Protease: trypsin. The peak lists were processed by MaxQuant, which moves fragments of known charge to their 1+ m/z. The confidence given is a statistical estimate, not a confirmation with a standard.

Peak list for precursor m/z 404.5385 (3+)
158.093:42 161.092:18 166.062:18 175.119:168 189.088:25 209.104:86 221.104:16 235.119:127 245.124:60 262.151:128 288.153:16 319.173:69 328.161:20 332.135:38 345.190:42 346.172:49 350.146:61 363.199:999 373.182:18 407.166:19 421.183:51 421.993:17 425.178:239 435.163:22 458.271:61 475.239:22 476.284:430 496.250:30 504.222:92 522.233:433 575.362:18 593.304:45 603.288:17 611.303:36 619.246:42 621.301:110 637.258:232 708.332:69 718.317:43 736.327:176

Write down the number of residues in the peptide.
It contains 11 residues.

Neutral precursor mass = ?
1210.594 Da, the result of (m/z minus 1.00728) times 3.

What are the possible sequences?
DPHATDVITSR, high

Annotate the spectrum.
y1-NH3: 158.093
internal TS-CO: 161.092
y1: 175.119
internal TS: 189.088
internal HA: 209.104
internal PH: 235.119
y2-NH3: 245.124
y2: 262.151
b3-H2O: 332.135
y3-H2O: 345.190
y3-NH3: 346.172
b3: 350.146
y3: 363.199
b4: 421.183
internal HATD: 425.178
y4-H2O: 458.271
y4: 476.284
b5-H2O: 504.222
b5: 522.233
b6-H2O: 619.246
internal PHATDV: 621.301
b6: 637.258
a7: 708.332
b7-H2O: 718.317
b7: 736.327

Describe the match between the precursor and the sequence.
The error is -0.4 ppm, given a calculated m/z of 404.5387.

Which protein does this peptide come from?
La-related protein 1-like (LOC113508673, A0A7E5X2W4, Trichoplusia ni), residues 962 to 972.